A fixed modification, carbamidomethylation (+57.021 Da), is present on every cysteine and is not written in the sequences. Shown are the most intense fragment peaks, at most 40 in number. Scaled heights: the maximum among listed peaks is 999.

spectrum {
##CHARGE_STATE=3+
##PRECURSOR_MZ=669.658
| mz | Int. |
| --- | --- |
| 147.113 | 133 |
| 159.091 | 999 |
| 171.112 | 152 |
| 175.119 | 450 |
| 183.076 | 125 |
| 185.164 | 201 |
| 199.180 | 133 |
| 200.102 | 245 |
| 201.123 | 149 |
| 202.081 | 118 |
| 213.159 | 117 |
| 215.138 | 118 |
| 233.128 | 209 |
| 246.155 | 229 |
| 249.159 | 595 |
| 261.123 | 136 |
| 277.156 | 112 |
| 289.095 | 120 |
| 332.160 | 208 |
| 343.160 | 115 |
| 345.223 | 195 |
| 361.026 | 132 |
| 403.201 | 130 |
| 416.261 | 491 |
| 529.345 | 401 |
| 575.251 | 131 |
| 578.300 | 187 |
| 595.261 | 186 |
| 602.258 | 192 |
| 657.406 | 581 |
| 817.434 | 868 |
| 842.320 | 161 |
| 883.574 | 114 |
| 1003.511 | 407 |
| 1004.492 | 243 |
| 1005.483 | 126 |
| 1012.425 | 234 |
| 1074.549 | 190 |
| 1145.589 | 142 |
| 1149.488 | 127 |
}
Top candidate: AQECLPYAAWCQLAVAR
Estimated confidence: 0.99
Calculated mass: 2005.9502 Da
Share of listed intensity explained: 65%
Bond coverage: 12 of 16
Source protein: 40-kDa huntingtin-associated protein (F8A1, P23610)
Protein positions: 59-75
Organism: Homo sapiens
Peak annotations: imm(W) 159.091 | int AV 171.112 | y1 175.119 | b2-NH3 183.076 | b2 200.102 | int PY-CO 233.128 | y2 246.155 | int PY 261.123 | int CQ 289.095 | int PYA 332.160 | y3 345.223 | int PYAA 403.201 | y4 416.261 | y5 529.345 | b5 602.258 | y6 657.406 | y7 817.434 | y8 1003.511 | y9 1074.549 | y10 1145.589

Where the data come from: The sample under study is from Homo sapiens. Experimental condition: strain: MCF7; material: exosomes. MS instrument: Q Exactive.